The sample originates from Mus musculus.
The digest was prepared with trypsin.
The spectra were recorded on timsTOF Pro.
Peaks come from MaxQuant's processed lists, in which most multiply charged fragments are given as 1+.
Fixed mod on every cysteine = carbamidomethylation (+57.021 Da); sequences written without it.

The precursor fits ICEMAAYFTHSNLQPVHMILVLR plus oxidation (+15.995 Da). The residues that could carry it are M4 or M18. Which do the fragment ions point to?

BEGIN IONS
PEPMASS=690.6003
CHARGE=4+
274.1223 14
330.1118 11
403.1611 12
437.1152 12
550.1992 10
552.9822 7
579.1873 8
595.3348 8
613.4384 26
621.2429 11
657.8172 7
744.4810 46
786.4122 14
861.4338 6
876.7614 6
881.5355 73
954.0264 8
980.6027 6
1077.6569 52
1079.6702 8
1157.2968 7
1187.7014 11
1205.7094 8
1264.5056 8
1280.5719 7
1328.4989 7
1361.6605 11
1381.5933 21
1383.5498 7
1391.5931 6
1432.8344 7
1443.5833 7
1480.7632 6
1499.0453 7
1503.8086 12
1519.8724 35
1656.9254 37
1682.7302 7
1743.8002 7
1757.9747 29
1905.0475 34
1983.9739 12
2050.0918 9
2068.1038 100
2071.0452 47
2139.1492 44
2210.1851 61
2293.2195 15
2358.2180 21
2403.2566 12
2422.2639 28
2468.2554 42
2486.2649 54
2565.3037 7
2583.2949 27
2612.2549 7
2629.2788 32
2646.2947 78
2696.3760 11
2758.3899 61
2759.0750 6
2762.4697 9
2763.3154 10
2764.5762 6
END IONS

y7 at 881.5355, y17 at 2068.1038 and y19 at 2210.1851 will fit M4 but will not fit M18. It is on M4, making the peptide ICEM[+15.9949]AAYFTHSNLQPVHMILVLR.

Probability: 99%
Fragment matches:
- 274.1223: b2
- 403.1611: b3
- 437.1152: internal CEM[+15.9949]
- 550.1992: b4
- 552.9822: y14(3+)
- 613.4384: y5
- 744.4810: y6
- 786.4122: y20(3+)
- 881.5355: y7
- 980.6027: y8
- 1077.6569: y9
- 1205.7094: y10
- 1432.8344: y12
- 1519.8724: y13
- 1656.9254: y14
- 1682.7302: b14
- 1757.9747: y15
- 1905.0475: y16
- 2050.0918: y17-18
- 2068.1038: y17
- 2139.1492: y18
- 2210.1851: y19
- 2293.2195: y20-64
- 2422.2639: y21-64
- 2468.2554: y21-18
- 2486.2649: y21
- 2629.2788: y22-17
- 2646.2947: y22